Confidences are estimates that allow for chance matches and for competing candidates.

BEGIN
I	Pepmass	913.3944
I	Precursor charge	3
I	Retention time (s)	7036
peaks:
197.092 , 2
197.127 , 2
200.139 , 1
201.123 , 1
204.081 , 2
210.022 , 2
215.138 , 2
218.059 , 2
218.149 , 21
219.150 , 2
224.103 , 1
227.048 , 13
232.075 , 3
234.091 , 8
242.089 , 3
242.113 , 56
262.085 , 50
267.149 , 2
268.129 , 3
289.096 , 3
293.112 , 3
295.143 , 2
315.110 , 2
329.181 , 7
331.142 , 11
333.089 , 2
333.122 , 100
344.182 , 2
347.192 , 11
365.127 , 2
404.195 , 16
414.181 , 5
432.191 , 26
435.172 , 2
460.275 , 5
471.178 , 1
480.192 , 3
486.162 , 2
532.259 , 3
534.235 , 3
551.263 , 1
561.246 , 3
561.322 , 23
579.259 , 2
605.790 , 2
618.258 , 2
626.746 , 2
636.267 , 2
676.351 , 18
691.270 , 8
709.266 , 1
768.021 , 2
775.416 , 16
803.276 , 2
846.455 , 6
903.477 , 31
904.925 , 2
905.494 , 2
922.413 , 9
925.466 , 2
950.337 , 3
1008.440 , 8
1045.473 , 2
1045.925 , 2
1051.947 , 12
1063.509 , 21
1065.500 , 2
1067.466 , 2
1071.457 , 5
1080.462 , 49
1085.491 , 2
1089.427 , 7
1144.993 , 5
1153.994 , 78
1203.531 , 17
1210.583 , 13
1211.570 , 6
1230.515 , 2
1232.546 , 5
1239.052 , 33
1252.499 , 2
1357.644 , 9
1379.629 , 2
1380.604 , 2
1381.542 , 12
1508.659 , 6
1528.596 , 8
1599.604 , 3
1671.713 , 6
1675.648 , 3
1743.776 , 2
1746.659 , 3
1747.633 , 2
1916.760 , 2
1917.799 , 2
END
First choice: TC(cam)AVFGSGDTAYEFFC(cam)GAVDTLEAK and a sodium ion in place of a proton (+21.982 Da), position not fixed by the fragments 90%
From protein: Probable flavodoxin 2 (ykuP, O34589); Position in protein: 85-109; Precursor neutral mass: 2737.161 Da
Peaks accounted for: b3 at 333.122, y21++ at 1153.994, b2 at 262.085, y20++ at 1080.462, y23++ at 1239.052, y9 at 903.477, b4 at 432.191, y5 at 561.322, y10 at 1063.509, y2 at 218.149, y6 at 676.351, y22++ at 1203.531, a4 at 404.195, y7 at 775.416, y11 at 1210.583, b13 at 1381.542, y19++ at 1051.947, int C(cam)AV at 331.142, y3 at 347.192, y16++ at 922.413, y12 at 1357.644, y18++ at 1008.440, a2 at 234.091, b14 at 1528.596, y3-H2O at 329.181, y14 at 1671.713, y8 at 846.455, y13 at 1508.659, y4 at 460.275, y21-H2O++ at 1144.993, y20-H2O++ at 1071.457, b4-H2O at 414.181, b5-H2O at 561.246, int C(cam)GA at 289.096, int C(cam)A at 232.075, y10++ at 532.259, b15 at 1675.648, b5 at 579.259, int TL at 215.138, int TLE at 344.182, int FF-CO at 267.149, b12 at 1230.515, int C(cam)G at 218.059, int FF at 295.143, b3-H2O at 315.110, int FC(cam)G at 365.127, int C(cam)A-CO at 204.081, y11++ at 605.790, int TL-H2O at 197.127, y2-H2O at 200.139, a5 at 551.263, y2-NH3 at 201.123

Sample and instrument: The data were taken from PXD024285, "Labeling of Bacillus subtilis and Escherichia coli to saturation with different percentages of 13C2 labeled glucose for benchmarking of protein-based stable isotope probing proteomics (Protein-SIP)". Organisms in this study: Escherichia coli and Bacillus subtilis subsp. subtilis 6051-HGW. Experimental condition: strain: ATCC 6051; material: cells; medium: Bacillus minimal medium with glucose; treatment: glucose-2-13C labeling; dose: 0% 13C2 glucose (natural abundance). The proteins were cleaved with trypsin. Setup: Q Exactive Plus, HCD.